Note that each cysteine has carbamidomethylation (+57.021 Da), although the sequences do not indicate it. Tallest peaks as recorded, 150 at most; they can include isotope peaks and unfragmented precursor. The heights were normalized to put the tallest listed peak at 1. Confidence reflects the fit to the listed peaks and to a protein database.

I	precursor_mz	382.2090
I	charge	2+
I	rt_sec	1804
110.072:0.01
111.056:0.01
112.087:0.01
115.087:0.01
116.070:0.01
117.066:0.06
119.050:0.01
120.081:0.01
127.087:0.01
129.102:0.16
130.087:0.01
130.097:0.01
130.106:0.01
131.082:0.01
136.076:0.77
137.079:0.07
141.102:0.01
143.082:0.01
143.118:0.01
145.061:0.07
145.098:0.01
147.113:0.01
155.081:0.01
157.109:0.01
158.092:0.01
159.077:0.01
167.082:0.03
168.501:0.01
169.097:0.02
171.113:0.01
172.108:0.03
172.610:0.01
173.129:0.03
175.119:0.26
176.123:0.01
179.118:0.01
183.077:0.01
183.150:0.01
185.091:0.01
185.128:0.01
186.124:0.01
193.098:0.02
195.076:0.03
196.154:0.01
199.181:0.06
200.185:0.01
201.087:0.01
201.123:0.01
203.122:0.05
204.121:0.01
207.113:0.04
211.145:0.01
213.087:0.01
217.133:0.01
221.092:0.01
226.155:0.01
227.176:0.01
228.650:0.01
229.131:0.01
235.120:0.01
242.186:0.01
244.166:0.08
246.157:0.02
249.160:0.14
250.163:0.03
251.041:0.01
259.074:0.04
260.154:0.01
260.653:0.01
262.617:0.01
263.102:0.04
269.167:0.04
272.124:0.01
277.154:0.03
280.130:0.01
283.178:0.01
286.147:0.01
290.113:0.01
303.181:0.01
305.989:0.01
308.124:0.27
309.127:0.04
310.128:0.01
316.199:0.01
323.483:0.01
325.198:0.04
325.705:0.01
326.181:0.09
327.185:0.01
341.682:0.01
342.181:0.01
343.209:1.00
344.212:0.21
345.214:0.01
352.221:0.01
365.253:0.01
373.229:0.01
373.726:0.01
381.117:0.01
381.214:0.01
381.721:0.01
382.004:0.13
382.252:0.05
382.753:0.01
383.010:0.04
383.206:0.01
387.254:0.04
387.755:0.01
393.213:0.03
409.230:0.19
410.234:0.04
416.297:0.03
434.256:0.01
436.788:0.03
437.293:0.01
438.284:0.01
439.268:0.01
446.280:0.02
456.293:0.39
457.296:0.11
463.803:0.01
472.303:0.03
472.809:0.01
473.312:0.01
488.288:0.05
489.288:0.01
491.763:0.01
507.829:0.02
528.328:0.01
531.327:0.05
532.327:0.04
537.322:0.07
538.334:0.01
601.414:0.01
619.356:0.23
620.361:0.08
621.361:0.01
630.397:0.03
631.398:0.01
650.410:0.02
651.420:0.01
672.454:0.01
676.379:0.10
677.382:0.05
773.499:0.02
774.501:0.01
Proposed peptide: SGYIPAR (high, 99%)
Theoretical neutral mass: 762.4024 Da
Precursor error: +1.3 ppm
Explained intensity: 67%
Cleavages seen: 6 of 6
From protein: Serine/threonine-protein kinase PLK1 (PLK1, P53350)
Protein's organism: Homo sapiens
Residues the ladder does not order: none
Labelled peaks: y3 at 343.209; imm Y at 136.076; y4 at 456.293; b3 at 308.124; y1 at 175.119; y5 at 619.356; y3 isotope at 344.212; int. YI-CO at 249.160; y4 isotope at 457.296; y6 at 676.379; y3-NH3 at 326.181; y5 isotope at 620.361; b2 at 145.061; imm Y isotope at 137.079; a2 at 117.066; y6 isotope at 677.382; y3-H2O at 325.198; b3 isotope at 309.127; int. YI at 277.154; int. YI-CO isotope at 250.163; int. PA at 169.097; int. GY-CO at 193.098; y2 at 246.157; y4-NH3 at 439.268; int. GY at 221.092; y1-NH3 at 158.092; y3-NH3 isotope at 327.185; y3 2nd isotope at 345.214; int. PA-CO at 141.102; b3-H2O at 290.113; y1 isotope at 176.123; y4(2+) at 228.650; a3 at 280.130; y4-H2O at 438.284; y2-NH3 at 229.131; int. IP at 211.145; int. IP-CO at 183.150; y1-H2O at 157.109; imm R-NH3 at 112.087; y5 2nd isotope at 621.361; b3 2nd isotope at 310.128

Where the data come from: The material is from Homo sapiens. Fragmented using HCD.